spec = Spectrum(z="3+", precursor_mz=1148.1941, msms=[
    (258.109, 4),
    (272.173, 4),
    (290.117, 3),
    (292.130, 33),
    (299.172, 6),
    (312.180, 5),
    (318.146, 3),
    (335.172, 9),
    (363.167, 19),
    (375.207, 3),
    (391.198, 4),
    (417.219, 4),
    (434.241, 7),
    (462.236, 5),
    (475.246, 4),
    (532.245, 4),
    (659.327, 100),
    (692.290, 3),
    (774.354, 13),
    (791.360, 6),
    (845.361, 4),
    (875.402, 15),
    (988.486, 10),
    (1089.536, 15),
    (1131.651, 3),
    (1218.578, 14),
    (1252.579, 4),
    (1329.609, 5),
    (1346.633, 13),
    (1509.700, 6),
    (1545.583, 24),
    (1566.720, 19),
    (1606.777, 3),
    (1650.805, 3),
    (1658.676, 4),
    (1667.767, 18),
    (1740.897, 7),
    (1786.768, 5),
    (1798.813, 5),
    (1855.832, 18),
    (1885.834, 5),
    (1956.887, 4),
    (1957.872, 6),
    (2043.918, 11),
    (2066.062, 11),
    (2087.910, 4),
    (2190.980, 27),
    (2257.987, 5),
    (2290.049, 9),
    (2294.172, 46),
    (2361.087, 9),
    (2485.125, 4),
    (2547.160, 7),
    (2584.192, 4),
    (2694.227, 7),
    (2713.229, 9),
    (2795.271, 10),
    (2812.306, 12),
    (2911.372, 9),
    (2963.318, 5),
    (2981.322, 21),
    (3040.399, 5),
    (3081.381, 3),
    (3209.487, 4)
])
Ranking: {"AYGAVGETFGEAVFSTGMTGYQETLTDPSYHR": "99%"}
Calculated mass: 3441.5460 Da
Matched intensity: 68%
Protein: Carbamoyl phosphate synthase small chain (carA3, A0ABY3ZBT9)
Protein positions: 32-63
Taxon: Streptomyces rimosus
Interpreted peaks:
| m/z | ion |
|---|---|
| 258.11 | QE internal |
| 290.12 | TGM internal |
| 292.13 | b3+ |
| 312.18 | y2+ |
| 335.17 | a4+ |
| 363.17 | b4+ |
| 391.20 | YGAV internal |
| 434.24 | a5+ |
| 462.24 | b5+ |
| 475.25 | y3+ |
| 659.33 | y5+ |
| 774.35 | y6+ |
| 875.40 | y7+ |
| 988.49 | y8+ |
| 1089.54 | y9+ |
| 1218.58 | y10+ |
| 1252.58 | b13+ |
| 1329.61 | y11-NH3+ |
| 1346.63 | y11+ |
| 1509.70 | y12+ |
| 1566.72 | y13+ |
| 1667.77 | y14+ |
| 1798.81 | y15+ |
| 1855.83 | y16+ |
| 1956.89 | y17+ |
| 2043.92 | y18+ |
| 2190.98 | y19+ |
| 2290.05 | y20+ |
| 2361.09 | y21+ |
| 2547.16 | y23+ |
| 2694.23 | y24+ |
| 2795.27 | y25+ |
| 2963.32 | y27-H2O+ |
| 2981.32 | y27+ |

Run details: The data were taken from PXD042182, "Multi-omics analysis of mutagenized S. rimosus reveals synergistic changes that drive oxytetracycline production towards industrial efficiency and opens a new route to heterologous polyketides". Species: Streptomyces rimosus subsp. rimosus. Recorded for this sample: material: cells. enzyme=trypsin. Instrument = Q Exactive HF. Processing: isotope clusters collapsed and converted to charge 1; other peaks left as measured.